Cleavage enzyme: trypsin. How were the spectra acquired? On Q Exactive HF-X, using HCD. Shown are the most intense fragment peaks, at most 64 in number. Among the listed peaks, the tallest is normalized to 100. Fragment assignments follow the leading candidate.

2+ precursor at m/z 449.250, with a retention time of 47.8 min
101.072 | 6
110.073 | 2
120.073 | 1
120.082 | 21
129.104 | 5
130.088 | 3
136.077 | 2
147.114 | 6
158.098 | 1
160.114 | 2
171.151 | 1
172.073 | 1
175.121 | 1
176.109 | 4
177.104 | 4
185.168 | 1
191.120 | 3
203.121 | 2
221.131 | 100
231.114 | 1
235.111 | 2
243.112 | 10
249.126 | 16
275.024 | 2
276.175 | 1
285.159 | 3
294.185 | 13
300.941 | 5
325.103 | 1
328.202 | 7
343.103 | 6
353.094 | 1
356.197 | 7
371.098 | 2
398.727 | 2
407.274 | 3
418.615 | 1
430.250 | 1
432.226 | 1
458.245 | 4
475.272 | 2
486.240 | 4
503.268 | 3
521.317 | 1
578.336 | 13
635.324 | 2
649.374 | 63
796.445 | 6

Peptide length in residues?
Residues: 8.

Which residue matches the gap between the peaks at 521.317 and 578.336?
Difference 57.019, in line with glycine (G) (residue mass 57.021).

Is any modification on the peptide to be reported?
Modifications to report: none.

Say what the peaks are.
{"immonium F": 120.082, "y1-H2O": 129.104, "y1-NH3": 130.088, "y1": 147.114, "internal-GN": 172.073, "a2": 221.131, "b2-H2O": 231.114, "internal-AGN": 243.112, "b2": 249.126, "y2-H2O": 276.175, "internal-GNL": 285.159, "y2": 294.185, "internal-AGNL": 356.197, "y7^2+": 398.727, "y3": 407.274, "internal-GNLF": 432.226, "y4": 521.317, "y5": 578.336, "y6": 649.374, "y7": 796.445}

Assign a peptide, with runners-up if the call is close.
TFAGNLFK
Assignment confidence: confident
Other contenders: none in contention